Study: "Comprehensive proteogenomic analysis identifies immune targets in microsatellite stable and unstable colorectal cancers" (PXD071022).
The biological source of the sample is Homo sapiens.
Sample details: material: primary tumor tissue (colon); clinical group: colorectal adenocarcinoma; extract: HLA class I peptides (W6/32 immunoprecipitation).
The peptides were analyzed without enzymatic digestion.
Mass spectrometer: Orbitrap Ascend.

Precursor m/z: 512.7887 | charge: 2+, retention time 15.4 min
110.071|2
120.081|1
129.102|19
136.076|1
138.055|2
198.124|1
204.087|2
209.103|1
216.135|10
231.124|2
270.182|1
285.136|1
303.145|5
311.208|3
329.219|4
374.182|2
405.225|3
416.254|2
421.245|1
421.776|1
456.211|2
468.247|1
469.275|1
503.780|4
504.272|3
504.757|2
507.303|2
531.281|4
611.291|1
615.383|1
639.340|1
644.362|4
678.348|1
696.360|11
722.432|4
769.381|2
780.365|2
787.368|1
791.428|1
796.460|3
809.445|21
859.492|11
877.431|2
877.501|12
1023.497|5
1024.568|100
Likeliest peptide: SKLGKHAHF [confident]
PTMs: none
Monoisotopic mass: 1023.5614 Da
Precursor error: +1.4 ppm
Intensity explained: 71%
Backbone bonds with an ion: 7 of 8
Order not shown by the fragments: K5-H6
Peak annotations:
y2 +HF: 303.145
y3 +A: 374.182
y5 +KH: 639.340
y6 +G: 696.360
y7 +L: 809.445
y7++: 405.225
y8++ +K: 469.275
b2 +SK: 216.135
b3 +L: 329.219
b7: 722.432
b8 +H: 859.492
y2-H2O: 285.136
b2-H2O: 198.124
b3-H2O: 311.208
b8-H2O++: 421.245
precursor-H2O++: 503.780
precursor-NH3++: 504.272
precursor: 1024.568
H immonium: 110.071
F immonium: 120.081